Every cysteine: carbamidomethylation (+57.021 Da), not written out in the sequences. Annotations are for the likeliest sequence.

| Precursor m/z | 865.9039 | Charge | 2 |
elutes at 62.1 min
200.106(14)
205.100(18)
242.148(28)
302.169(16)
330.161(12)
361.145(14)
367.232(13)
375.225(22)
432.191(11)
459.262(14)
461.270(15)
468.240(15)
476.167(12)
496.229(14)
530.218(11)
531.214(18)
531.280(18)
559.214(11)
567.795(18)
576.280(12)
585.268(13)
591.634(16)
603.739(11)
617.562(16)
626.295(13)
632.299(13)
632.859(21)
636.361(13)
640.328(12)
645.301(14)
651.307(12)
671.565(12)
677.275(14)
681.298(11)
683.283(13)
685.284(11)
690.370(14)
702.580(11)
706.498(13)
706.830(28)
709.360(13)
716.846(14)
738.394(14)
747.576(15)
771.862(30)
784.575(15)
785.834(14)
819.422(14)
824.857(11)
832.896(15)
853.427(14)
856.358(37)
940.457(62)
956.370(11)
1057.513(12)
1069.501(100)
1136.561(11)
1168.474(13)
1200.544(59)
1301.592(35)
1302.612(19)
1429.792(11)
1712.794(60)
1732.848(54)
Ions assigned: y3 (375.225), y6 (738.394), y7 (853.427), y8 (940.457), y9 (1069.501), y10 (1200.544), y11 (1301.592), y11^2 (651.307), y13^2 (771.862), b3 (302.169), b5 (531.280), b6-NH3 (645.301)
Proposed sequence: STIQTMESDVYTEVK
ID confidence: 99%
Modifications: none; Elemental formula: C73H119N17O29S; Calculated monoisotopic mass: 1729.8080 Da; Precursor mass error: -8.5 ppm; Intensity explained: 32%; Protein match: Cytoskeleton associated protein 4 (CKAP4, F1ME65); Location: 302-316; Species: Bos taurus; Neutral mass: 1729.793 Da; Residues the ladder does not order: S1-T2, V10-T12, E13-K15

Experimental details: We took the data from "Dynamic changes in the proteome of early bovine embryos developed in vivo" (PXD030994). Organism(s): Bos taurus. Embryo pools lysed, reduced, alkylated and Trypsin/LysC digested with PreOmics iST kit; one embryo-equivalent (~300 ng) on Aurora C18 nanoLC column, 120 min gradient, timsTOF Pro DDA-PASEF; spectral counting quantification. Cleavage enzyme: trypsin. Instrument | timsTOF Pro.